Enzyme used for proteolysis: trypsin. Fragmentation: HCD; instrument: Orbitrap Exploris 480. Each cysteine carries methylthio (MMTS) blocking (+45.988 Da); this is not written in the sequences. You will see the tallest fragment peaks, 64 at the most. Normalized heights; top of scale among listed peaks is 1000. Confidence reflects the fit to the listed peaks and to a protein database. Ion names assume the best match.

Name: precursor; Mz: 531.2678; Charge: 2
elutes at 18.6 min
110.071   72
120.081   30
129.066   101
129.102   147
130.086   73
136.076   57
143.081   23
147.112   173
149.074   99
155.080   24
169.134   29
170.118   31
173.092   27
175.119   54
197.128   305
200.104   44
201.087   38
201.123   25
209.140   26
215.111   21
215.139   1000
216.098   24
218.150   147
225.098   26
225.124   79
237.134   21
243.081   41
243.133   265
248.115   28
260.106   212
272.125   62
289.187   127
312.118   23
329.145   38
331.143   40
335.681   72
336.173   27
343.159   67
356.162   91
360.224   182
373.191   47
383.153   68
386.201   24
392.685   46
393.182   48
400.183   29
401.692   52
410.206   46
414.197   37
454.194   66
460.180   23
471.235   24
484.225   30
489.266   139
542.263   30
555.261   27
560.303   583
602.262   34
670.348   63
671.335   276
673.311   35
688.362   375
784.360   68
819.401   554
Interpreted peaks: 147.112 -> y1, 218.150 -> y2, 289.187 -> y3, 360.224 -> y4, 489.266 -> y5, 560.303 -> y6, 688.362 -> y7, 819.401 -> y8, 410.206 -> y8^2+, 243.133 -> b2, 129.102 -> y1-H2O, 130.086 -> y1-NH3, 201.123 -> y2-NH3, 670.348 -> y7-H2O, 671.335 -> y7-NH3, 335.681 -> y7-H2O^2+, 336.173 -> y7-NH3^2+, 401.692 -> y8-NH3^2+, 225.124 -> b2-H2O, 356.162 -> b3-H2O, 484.225 -> b4-H2O, 555.261 -> b5-H2O, 215.139 -> a2, 143.081 -> internal AA, 173.092 -> internal AE-CO, 200.104 -> internal QA, 201.087 -> internal AE, 260.106 -> internal MQ, 272.125 -> internal AEA, 329.145 -> internal QAE, 331.143 -> internal MQA, 343.159 -> internal AEAA, 373.191 -> internal IMQ, 400.183 -> internal QAEA
Top hit: EIMQAEAAAK
Confidence: very strong
Next best: n/a
Mods: none
Calculated mass: 1060.5223 Da
Precursor mass error: -1.2 ppm
Share of listed intensity explained: 77%
Order not fixed by the main ion series: E1-I2